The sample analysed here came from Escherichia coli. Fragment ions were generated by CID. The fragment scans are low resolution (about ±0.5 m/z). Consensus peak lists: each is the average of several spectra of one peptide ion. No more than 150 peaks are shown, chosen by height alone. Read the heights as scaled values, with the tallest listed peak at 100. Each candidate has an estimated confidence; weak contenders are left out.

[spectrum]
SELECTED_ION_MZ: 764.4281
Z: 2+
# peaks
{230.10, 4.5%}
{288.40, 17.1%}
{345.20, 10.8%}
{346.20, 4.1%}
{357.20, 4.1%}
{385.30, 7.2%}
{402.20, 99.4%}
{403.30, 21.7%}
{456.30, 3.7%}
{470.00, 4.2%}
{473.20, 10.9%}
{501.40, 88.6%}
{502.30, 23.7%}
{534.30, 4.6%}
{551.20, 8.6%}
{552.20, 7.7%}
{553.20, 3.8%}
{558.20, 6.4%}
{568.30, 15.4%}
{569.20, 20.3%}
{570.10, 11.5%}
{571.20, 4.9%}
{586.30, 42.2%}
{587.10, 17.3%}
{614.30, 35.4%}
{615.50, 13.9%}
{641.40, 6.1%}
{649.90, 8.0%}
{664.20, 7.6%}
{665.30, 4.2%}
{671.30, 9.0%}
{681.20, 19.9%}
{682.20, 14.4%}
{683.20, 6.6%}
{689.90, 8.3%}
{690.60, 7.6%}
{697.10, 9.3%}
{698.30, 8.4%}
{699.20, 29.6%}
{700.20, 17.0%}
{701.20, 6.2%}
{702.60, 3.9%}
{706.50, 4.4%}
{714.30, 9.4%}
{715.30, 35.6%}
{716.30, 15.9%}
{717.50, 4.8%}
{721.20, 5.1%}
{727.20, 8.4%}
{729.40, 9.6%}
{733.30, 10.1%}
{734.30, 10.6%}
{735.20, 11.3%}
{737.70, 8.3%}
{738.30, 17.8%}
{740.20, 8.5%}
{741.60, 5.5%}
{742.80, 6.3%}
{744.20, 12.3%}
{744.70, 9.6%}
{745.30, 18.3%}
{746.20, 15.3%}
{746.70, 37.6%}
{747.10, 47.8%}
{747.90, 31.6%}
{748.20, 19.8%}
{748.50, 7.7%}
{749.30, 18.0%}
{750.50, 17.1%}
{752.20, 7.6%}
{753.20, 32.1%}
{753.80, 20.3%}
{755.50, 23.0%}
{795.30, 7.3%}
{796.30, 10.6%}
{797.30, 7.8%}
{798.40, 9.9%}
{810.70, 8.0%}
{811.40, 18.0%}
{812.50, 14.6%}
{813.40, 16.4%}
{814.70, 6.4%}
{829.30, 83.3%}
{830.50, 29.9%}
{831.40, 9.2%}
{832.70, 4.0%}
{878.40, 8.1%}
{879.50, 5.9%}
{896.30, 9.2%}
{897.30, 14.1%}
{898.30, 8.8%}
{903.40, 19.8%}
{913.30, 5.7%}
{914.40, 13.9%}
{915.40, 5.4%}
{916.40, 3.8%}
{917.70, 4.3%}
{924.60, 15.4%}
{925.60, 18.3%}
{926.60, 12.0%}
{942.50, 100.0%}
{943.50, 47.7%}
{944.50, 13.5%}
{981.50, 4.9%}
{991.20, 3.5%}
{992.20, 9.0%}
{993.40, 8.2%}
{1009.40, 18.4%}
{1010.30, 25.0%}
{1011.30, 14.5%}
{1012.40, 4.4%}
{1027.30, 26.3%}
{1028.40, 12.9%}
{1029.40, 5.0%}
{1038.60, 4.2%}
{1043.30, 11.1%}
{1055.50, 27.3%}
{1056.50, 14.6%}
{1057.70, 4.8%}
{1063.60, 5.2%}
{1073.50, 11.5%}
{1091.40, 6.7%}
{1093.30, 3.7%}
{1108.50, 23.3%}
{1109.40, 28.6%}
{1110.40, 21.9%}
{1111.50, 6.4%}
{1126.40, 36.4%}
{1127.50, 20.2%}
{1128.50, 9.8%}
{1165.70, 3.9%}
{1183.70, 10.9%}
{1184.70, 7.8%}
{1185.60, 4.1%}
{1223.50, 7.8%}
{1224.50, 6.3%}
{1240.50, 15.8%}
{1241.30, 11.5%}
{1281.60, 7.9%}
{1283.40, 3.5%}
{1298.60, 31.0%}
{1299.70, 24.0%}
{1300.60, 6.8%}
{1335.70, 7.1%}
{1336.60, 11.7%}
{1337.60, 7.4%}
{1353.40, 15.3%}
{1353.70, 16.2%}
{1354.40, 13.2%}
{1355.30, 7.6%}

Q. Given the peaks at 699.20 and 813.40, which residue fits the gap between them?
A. For a gap of 114.20, the match is asparagine (N), with residue mass 114.04.

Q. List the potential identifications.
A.
1) TQDQILNTLVNLR, probability 0.99

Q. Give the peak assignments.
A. 230.10 = b2, 345.20 = b3, 402.20 = y3, 403.30 = y3 M+1, 473.20 = b4, 501.40 = y4, 502.30 = y4 M+1, 558.20 = a5, 569.20 = b5-NH3, 586.30 = b5, 614.30 = y5, 681.20 = b6-H2O, 699.20 = b6, 700.20 = b6 M+1, 715.30 = y6, 716.30 = y6 M+1, 755.50 = parent-H2O^2, 795.30 = b7-H2O, 796.30 = b7-NH3, 813.40 = b7, 829.30 = y7, 896.30 = b8-H2O, 897.30 = b8-NH3, 898.30 = b8-NH3 M+1, 914.40 = b8, 915.40 = b8 M+1, 942.50 = y8, 943.50 = y8 M+1, 1009.40 = b9-H2O, 1010.30 = b9-NH3, 1011.30 = b9-NH3 M+1, 1027.30 = b9, 1028.40 = b9 M+1, 1055.50 = y9, 1056.50 = y9 M+1, 1108.50 = b10-H2O, 1109.40 = b10-NH3, 1110.40 = b10-NH3 M+1, 1126.40 = b10, 1127.50 = b10 M+1, 1165.70 = y10-H2O, 1183.70 = y10, 1184.70 = y10 M+1, 1223.50 = b11-NH3, 1224.50 = b11-NH3 M+1, 1240.50 = b11, 1241.30 = b11 M+1, 1281.60 = y11-NH3, 1298.60 = y11, 1299.70 = y11 M+1, 1335.70 = b12-H2O, 1336.60 = b12-NH3, 1337.60 = b12-NH3 M+1, 1353.70 = b12